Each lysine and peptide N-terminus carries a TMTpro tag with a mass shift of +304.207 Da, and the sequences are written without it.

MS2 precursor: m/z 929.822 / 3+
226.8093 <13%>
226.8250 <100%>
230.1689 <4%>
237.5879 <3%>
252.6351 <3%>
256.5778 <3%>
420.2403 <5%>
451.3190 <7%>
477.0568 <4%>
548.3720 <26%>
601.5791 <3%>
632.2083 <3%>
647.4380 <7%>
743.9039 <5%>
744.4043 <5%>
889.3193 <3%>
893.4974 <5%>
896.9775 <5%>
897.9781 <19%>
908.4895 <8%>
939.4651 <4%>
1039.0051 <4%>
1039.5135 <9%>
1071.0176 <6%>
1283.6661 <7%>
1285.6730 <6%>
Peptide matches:
1) DAYGEVKDNM[Oxidation]FMDVPK: medium
2) DAYGEVKDNMFM[Oxidation]DVPK: very low
Same sequence; the site is what is uncertain.
Peak labels (top candidate): 451.3190 y1 | 548.3720 y2 | 647.4380 y3 | 893.4974 y5 | 420.2403 b1 | 939.4651 b6 | 743.9039 b8++ | 1071.0176 b13++ | 908.4895 parent-CH4SO+++ | 744.4043 b8++ 13C

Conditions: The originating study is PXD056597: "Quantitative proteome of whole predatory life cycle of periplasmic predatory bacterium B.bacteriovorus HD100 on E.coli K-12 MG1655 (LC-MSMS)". The biological material was derived from Bdellovibrio bacteriovorus HD100. The proteins were cleaved with trypsin. Mass spectrometer used: Orbitrap Fusion Lumos.